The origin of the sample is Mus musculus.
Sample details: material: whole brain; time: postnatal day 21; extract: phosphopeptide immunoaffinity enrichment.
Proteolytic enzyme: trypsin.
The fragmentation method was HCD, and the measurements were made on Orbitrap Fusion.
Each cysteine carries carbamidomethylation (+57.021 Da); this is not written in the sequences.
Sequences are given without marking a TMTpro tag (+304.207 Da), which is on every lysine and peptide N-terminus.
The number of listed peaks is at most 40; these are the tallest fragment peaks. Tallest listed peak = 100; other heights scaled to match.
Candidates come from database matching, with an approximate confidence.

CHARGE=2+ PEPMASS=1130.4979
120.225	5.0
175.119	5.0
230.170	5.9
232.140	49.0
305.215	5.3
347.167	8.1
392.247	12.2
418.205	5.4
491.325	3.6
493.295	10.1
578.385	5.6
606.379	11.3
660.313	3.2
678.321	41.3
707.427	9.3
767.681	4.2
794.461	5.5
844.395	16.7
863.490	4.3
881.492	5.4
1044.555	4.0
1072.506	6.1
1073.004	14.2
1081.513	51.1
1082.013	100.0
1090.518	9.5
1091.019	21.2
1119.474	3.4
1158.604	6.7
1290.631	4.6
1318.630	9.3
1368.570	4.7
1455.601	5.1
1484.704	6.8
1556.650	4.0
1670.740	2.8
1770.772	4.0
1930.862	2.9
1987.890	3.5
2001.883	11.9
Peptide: STLTSSYNCPS(+79.97)PYADGR
Assignment confidence: very high, 99%
Intensity explained: 81%; Bonds covered: 14 of 16; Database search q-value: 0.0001; From protein: Cadherin EGF LAG seven-pass G-type receptor 2 (Celsr2, Q9R0M0); Protein positions: 2638-2654; Measured neutral mass: 2258.981 Da; Stretches of unproven order: P10-S11, P12-Y13
Annotation:
ion	m/z
precursor-H3PO4++ isotope	1082.013
precursor-H3PO4++	1081.513
y2	232.140
y6	678.321
y8-H3PO4	844.395
b1	392.247
b3	606.379
b2	493.295
b4	707.427
b9	1318.630
y3	347.167
b11-H3PO4	1484.704
b8	1158.604
a3	578.385
b5	794.461
y4	418.205
b6	881.492
intact tag	305.215
y13-H3PO4	1455.601
y1	175.119
y12-H3PO4	1368.570
a9	1290.631
b7	1044.555
y16-H3PO4	1770.772
y14-H3PO4	1556.650
b16-H3PO4	1987.890
y6-H2O	660.313